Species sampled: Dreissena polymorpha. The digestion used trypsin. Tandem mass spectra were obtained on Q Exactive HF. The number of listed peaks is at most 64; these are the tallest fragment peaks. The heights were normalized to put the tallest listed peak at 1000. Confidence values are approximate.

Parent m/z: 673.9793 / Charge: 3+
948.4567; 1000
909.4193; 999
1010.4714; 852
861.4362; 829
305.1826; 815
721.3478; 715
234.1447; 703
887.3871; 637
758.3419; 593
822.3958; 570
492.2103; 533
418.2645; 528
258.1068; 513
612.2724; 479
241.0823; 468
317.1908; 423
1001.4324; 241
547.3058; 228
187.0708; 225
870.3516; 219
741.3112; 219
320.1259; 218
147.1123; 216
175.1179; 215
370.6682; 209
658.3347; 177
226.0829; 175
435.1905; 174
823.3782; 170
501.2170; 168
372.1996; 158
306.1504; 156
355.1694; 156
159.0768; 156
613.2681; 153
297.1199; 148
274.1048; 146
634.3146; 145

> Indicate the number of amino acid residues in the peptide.
18 residues.

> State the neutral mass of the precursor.
2018.916 Da, the result of (m/z minus 1.00728) times 3.

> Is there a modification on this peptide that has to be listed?
No, there is none to report.

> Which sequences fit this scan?
QSRQEEENASGEQELASK
Confidence: 99%

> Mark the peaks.
147.11 -> y1, 159.08 -> internal-AS, 187.07 -> internal-GE, 234.14 -> y2, 258.11 -> internal-QE, 274.10 -> internal-SGE, 305.18 -> y3, 306.15 -> b5-H2O++, 355.17 -> b3-NH3, 370.67 -> b6-H2O++, 372.20 -> b3, 418.26 -> y4, 435.19 -> b7-H2O++, 492.21 -> b8-H2O++, 501.22 -> b8++, 547.31 -> y5, 612.27 -> b5-NH3, 658.33 -> y6-NH3, 741.31 -> b6-NH3, 758.34 -> b6, 861.44 -> y8, 870.35 -> b7-NH3, 887.39 -> b7, 948.46 -> y9, 1001.43 -> b8
Probable second peptide in the scan: SSYTSTSTTDAAR/2 at m/z 674.31, with 175.12 -> y1, 317.19 -> y3, 634.31 -> y6, 721.35 -> y7, 822.40 -> y8, 1010.47 -> y10